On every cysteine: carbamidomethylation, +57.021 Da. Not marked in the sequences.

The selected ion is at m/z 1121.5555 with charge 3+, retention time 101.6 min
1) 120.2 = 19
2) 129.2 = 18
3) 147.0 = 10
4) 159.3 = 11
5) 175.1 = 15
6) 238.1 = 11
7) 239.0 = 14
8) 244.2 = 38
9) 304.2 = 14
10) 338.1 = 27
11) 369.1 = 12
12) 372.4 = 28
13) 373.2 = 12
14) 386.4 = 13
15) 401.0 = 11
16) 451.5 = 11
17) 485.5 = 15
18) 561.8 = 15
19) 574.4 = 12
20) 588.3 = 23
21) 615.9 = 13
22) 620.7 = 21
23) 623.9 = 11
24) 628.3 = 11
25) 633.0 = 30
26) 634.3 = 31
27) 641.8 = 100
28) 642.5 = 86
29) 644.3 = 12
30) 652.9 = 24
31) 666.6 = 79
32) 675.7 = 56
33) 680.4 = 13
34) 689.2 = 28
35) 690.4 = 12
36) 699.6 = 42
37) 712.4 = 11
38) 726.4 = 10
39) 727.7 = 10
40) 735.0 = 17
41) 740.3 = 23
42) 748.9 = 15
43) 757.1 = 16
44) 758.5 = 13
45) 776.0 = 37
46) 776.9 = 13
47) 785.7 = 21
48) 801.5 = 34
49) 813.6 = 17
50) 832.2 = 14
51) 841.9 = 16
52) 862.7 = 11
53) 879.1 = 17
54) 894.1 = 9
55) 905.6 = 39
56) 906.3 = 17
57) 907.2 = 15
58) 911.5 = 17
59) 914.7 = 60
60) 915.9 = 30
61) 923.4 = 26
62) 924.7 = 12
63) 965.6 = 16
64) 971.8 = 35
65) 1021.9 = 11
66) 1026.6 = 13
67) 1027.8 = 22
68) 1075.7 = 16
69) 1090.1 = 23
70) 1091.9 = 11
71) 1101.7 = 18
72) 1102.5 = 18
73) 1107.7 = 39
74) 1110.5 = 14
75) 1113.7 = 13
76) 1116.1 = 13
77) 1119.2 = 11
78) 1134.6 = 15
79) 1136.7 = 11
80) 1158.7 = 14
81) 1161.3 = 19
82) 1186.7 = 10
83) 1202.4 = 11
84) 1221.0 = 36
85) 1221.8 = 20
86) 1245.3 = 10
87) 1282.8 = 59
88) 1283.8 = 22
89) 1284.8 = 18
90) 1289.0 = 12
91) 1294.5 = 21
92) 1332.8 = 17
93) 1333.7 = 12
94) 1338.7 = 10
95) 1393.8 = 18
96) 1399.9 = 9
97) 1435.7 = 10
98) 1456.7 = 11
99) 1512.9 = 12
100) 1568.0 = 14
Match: [+43.0058]-MYIHTSFPNNTFALGLDDPGTILWQDKPK, fairly confident, 85%
PTMs: carbamylation on the N-terminus; Monoisotopic mass: 3361.6441 Da; Precursor mass error: +0.2 ppm; Explained intensity: 38%; Cleavages seen: 18 of 28; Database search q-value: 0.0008; Species: Methylorubrum extorquens; Neutral mass: 3361.645 Da; Order not shown by the fragments: T5-S6, P8-N9, N10-T11, A13-L14, P19-I22, W24-D26, P28-K29
Ion assignments: imm. F (120.2) | y1-H2O (129.2) | y1 or a1 (147.0) | imm. W (159.3) | b1 (175.1) | y2 (244.2) | b2 (338.1) | y3 (372.4) | b4 (588.3) | y11^2+ (641.8) | b11^2+ (675.7) | y12^2+ (699.6) | b12^2+ (748.9) | y13^2+ (757.1) | y6 (801.5) | y14^2+ (813.6) | y15^2+ (841.9) | y7 (914.7) | b7 (923.4) | y26^3+ (971.8) | b9 (1134.6) | y22^2+ (1221.0) | y11 (1282.8) | y11 iso1 (1283.8) | y23^2+ (1294.5) | y26^2+ (1456.7) | y13 (1512.9)

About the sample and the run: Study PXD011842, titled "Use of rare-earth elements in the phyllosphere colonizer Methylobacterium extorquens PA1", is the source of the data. organism=Methylorubrum extorquens PA1. Recorded for this sample: strain: PA1; material: bacterial cells. The protease used was trypsin. Fragmentation: HCD; instrument: Orbitrap Fusion. Fragments were measured at unit resolution, so match them within 0.5 m/z.